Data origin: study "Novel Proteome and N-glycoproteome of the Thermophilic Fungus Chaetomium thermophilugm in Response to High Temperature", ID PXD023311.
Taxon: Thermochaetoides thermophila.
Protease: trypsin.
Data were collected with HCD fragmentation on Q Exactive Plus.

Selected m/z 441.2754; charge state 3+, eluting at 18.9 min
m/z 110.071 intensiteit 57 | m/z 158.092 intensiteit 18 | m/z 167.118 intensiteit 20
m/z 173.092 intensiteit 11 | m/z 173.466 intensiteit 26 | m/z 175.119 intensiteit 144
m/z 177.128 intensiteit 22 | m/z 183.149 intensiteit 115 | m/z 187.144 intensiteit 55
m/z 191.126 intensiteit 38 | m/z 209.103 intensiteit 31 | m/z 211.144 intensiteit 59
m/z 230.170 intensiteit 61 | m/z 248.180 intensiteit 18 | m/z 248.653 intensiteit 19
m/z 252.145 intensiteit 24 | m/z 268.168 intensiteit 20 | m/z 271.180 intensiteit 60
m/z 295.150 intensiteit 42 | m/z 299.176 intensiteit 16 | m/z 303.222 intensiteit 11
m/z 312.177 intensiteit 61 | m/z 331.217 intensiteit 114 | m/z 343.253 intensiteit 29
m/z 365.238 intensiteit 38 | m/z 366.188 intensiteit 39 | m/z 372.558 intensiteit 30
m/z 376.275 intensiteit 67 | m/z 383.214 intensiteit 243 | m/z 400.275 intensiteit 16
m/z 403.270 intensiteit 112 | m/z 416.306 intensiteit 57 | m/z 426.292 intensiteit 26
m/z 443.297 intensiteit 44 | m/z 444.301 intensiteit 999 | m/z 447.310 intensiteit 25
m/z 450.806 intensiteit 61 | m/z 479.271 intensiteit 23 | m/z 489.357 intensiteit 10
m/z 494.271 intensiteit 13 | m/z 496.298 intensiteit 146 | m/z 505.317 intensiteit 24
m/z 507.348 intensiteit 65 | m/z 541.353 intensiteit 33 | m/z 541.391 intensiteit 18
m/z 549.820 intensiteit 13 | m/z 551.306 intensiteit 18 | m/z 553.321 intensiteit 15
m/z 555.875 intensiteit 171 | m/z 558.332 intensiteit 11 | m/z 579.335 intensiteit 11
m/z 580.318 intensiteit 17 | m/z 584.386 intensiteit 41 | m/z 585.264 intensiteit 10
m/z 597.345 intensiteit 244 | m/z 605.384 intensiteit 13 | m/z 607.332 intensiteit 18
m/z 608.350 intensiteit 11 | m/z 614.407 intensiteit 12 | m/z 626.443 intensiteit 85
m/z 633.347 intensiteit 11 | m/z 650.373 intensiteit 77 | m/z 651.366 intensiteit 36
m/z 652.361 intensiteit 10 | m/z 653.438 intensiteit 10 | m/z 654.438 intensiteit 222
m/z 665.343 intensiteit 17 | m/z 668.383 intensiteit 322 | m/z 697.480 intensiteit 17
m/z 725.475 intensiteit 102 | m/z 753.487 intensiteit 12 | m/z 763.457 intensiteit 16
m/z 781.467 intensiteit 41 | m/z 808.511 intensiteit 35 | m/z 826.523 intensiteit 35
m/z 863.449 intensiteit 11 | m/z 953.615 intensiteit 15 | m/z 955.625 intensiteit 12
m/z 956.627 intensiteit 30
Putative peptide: [TMT6plex]-TLPIATIAHR
Confidence: very high
Next best: none
Modifications: a TMT 6/10/11-plex tag on the N-terminus
Molecular formula: C57[13C]4H105N16[15N]O15
Matched intensity: 73%
Cleavages seen: 9 of 9
Measured neutral mass: 1320.804 Da
Interpreted peaks: y1 (175.119); y2 (312.177); y3 (383.214); y4 (496.298); y4++ (248.653); y5 (597.345); y5++ (299.176); y6 (668.383); y7 (781.467); b1 (331.217); b2 (444.301); b3 (541.353); b4 (654.438); b5 (725.475); b6 (826.523); y1-NH3 (158.092); y2-NH3 (295.150); y3-NH3 (366.188); y4-NH3 (479.271); y5-H2O (579.335); y5-NH3 (580.318); y6-H2O (650.373); y7-H2O (763.457); b2-H2O (426.292); b6-H2O (808.511); a1 (303.222); a2 (416.306); a4 (626.443); a5 (697.480); int. AT (173.092); int. LP-CO (183.149); int. AH (209.103); int. LP (211.144); Imm-H (110.071); cleaved tag (230.170)